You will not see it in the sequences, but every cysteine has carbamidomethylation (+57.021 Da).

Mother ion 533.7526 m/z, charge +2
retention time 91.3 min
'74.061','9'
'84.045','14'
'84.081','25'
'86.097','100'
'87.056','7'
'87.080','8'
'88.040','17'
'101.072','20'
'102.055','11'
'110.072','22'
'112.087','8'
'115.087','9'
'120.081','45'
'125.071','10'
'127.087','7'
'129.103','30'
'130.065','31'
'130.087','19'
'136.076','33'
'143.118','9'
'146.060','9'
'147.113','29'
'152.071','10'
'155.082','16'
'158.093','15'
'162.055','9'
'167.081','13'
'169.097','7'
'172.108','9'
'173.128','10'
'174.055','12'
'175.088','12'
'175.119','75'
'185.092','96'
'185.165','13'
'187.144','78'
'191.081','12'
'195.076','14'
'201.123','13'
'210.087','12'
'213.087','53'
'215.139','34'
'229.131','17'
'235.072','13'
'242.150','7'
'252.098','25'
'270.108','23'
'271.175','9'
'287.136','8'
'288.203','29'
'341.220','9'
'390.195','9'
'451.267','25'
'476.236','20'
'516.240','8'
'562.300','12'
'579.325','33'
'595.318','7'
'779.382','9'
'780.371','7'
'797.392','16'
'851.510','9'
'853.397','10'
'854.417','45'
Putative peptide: DPGW(+31.99)QYLR
Confidence in the match: high
Mods: dioxidation on W4
Formula: C48H67N13O15
Theoretical neutral mass: 1065.4880 Da
Precursor error: +2.5 ppm
Intensity explained: 53%
From protein: Myosin-4 (unc-54, P02566)
Neutral mass: 1065.491 Da
Order not fixed by the main ion series: none
Marked peaks:
'74.061','9' ?
'84.045','14' Q-17 immonium
'84.081','25' ?
'86.097','100' L/I immonium
'87.056','7' ?
'87.080','8' ?
'88.040','17' a_1
'101.072','20' Q immonium
'102.055','11' ?
'110.072','22' ?
'112.087','8' R-17 immonium
'115.087','9' ?
'120.081','45' ?
'125.071','10' ?
'127.087','7' PG-28 internal
'129.103','30' ?
'130.065','31' ?
'130.087','19' ?
'136.076','33' Y immonium
'143.118','9' ?
'146.060','9' ?
'147.113','29' ?
'152.071','10' ?
'155.082','16' PG internal
'158.093','15' y_1-17
'162.055','9' ?
'167.081','13' ?
'169.097','7' ?
'172.108','9' ?
'173.128','10' ?
'174.055','12' ?
'175.088','12' ?
'175.119','75' y_1
'185.092','96' a_2
'185.165','13' ?
'187.144','78' ?
'191.081','12' ?
'195.076','14' b_2-18
'201.123','13' ?
'210.087','12' ?
'213.087','53' b_2
'215.139','34' ?
'229.131','17' ?
'235.072','13' ?
'242.150','7' ?
'252.098','25' b_3-18
'270.108','23' b_3
'271.175','9' y_2-17
'287.136','8' ?
'288.203','29' y_2
'341.220','9' ?
'390.195','9' ?
'451.267','25' y_3
'476.236','20' y_7(2+)
'516.240','8' ?
'562.300','12' y_4-17
'579.325','33' y_4
'595.318','7' ?
'779.382','9' ?
'780.371','7' y_5-17
'797.392','16' y_5
'851.510','9' ?
'853.397','10' ?
'854.417','45' y_6

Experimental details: The study covers Caenorhabditis elegans and Homo sapiens. For digestion, trypsin was used. How were the spectra acquired? On Q Exactive HF, using HCD.